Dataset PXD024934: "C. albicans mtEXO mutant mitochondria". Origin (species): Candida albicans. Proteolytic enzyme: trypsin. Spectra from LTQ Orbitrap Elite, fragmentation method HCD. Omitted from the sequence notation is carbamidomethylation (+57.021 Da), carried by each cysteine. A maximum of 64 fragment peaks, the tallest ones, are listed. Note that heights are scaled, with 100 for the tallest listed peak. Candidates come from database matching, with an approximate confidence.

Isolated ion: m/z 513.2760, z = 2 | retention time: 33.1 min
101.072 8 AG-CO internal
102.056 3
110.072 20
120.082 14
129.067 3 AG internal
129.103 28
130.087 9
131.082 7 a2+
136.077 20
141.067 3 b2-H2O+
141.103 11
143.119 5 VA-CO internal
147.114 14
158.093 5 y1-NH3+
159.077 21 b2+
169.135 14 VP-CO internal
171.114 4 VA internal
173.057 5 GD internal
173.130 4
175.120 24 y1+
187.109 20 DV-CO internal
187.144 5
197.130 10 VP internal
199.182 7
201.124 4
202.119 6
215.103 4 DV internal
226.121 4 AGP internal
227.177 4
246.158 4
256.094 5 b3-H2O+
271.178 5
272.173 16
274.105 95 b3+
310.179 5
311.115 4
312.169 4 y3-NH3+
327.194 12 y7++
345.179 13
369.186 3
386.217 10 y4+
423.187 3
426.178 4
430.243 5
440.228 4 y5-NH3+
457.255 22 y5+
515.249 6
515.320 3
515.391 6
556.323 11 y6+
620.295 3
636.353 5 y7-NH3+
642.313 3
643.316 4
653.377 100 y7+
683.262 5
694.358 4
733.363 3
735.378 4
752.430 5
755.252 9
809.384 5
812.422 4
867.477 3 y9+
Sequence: TGDVPVAGPGR
Conf.: 99%
Other possibilities: nothing close
Mods: none; Formula: C43H72N14O15; Monoisotopic mass: 1024.5302 Da; Matched intensity: 60%; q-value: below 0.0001; From protein: Aldehyde dehydrogenase (CAALFM_C100410CA, A0A1D8PC76); Residues: 509-519; Neutral mass: 1024.537 Da; Order not fixed by the main ion series: T1-G2, G8-G10